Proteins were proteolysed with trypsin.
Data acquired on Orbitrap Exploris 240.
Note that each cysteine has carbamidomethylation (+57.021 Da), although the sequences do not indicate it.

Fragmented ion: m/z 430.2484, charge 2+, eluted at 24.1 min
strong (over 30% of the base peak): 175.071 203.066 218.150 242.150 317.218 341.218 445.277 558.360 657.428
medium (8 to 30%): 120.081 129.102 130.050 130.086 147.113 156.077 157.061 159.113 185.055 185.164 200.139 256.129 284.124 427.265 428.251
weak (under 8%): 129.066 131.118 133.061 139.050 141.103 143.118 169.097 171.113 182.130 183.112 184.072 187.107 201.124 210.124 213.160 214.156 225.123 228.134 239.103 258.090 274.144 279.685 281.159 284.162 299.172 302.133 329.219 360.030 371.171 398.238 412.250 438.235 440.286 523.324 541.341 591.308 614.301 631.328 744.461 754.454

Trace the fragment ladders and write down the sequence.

Precursor (2+) at m/z 430.2484: neutral mass 858.482 Da.

Stepping through the y ions from the C-terminus, beginning from water plus a proton (19.018):
y1 147.113: +128.095 = K
y2 218.150: +71.037 = A
y3 317.218: +99.068 = V
y4 445.277: +128.059 = Q
y5 558.360: +113.083 = L/I
y6 657.428: +99.068 = V
y7 744.461: +87.033 = S
Subtract the last y ion from the whole peptide (MH+): 115.03 = D

b series, read from the N-terminus, beginning at a proton (1.007):
b2 203.066: +202.059 = perhaps A + M, or D + S (order unknown)
b3 302.133: +99.067 = V

Matched to DSVLQVAK, 858.481 Da calc. These steps cannot tell L from I.

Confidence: confident, 99%
Interpreted peaks:
* 147.113 = y1+
* 218.150 = y2+
* 317.218 = y3+
* 445.277 = y4+
* 558.360 = y5+
* 279.685 = y5++
* 657.428 = y6+
* 329.219 = y6++
* 744.461 = y7+
* 203.066 = b2+
* 302.133 = b3+
* 129.102 = y1-H2O+
* 130.086 = y1-NH3+
* 200.139 = y2-H2O+
* 201.124 = y2-NH3+
* 427.265 = y4-H2O+
* 428.251 = y4-NH3+
* 185.055 = b2-H2O+
* 284.124 = b3-H2O+
* 175.071 = a2+
* 143.118 = VA-CO internal
* 159.113 = SV-CO internal
* 169.097 = SV-H2O internal
* 171.113 = VA internal
* 185.164 = VL-CO internal
* 187.107 = SV internal
* 213.160 = VL internal
* 214.156 = LQ-CO internal
* 228.134 = QV internal
* 242.150 = LQ internal
* 299.172 = QVA internal
* 341.218 = VLQ internal
* 440.286 = VLQV internal